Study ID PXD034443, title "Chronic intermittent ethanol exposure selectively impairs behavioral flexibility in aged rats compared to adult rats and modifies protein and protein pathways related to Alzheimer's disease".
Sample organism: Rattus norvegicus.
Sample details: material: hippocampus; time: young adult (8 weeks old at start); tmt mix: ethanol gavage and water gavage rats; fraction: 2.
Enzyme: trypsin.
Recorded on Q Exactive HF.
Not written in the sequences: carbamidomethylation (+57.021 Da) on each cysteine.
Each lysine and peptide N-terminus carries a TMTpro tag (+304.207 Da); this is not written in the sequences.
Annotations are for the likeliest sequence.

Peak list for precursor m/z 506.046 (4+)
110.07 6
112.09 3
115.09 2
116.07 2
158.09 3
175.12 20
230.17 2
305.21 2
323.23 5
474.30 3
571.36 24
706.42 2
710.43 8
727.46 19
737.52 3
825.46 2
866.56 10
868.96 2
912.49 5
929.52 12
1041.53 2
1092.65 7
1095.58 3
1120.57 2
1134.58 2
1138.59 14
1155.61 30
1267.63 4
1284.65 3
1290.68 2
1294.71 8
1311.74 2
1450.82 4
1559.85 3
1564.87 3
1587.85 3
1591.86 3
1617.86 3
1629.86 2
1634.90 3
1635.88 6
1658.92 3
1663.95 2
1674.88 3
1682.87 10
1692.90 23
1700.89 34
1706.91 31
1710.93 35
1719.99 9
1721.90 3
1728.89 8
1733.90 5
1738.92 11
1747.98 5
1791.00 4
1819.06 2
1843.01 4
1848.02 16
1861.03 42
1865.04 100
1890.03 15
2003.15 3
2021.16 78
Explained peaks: 112.09 imm. R-NH3 | 158.09 y1-NH3 | 175.12 y1 | 305.21 tag ion | 474.30 y4 | 571.36 y5 | 710.43 y6-NH3 | 727.46 y6 | 737.52 b1 | 825.46 y7-NH3 | 866.56 b2 | 912.49 y8-NH3 | 929.52 y8 | 1041.53 y9-NH3 | 1092.65 b4 | 1138.59 y10-NH3 | 1155.61 y10 | 1267.63 y11-NH3 | 1284.65 y11 | 1294.71 b6 | 1450.82 b7 | 1634.90 b9 | 1719.99 a10 | 1747.98 b10 | 2021.16 p
Rank 1: KEPESDRPSLVR - 0.99
Modifications: only the fixed ones
Chemical formula: C75[13C]14H151N21[15N]4O27
Intensity explained: 41%
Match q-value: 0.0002
From protein: Eukaryotic translation initiation factor 4E nuclear import factor 1 (Eif4enif1, A0A8I6A9M0)
Taxon: Rattus norvegicus
Precursor neutral mass: 2020.155 Da
Residues whose order the peaks leave open: P3-E4, S5-D6